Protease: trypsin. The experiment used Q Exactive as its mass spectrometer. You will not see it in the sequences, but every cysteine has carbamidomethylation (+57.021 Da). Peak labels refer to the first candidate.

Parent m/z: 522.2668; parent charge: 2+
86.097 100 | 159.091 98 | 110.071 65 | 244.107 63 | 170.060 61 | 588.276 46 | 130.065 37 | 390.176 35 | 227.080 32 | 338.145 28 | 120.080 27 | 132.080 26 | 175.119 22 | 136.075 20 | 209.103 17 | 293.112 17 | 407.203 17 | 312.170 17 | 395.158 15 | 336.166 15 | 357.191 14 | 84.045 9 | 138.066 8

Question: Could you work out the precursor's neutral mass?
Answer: The neutral mass is 1042.519 Da, from (m/z − 1.00728) × 2.

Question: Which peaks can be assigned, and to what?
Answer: 390.176: y3 +HAY; 588.276: y5 +PT; 244.107: b2 +WG; 357.191: b3 +L; 209.103: internal-HA; 336.166: internal-PTH; 407.203: internal-PTHA; 86.097: immonium L/I; 110.071: immonium H; 136.075: immonium Y; 159.091: immonium W

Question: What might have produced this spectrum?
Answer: WGLVPTHAY [0.98]

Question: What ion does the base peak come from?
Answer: For m/z 86.097, the assignment is immonium L/I: the immonium ion of leucine or isoleucine.

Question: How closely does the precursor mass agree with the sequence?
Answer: m/z calculated: 522.2691. Resulting error: -4.4 ppm.

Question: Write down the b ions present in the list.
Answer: b2 and b3.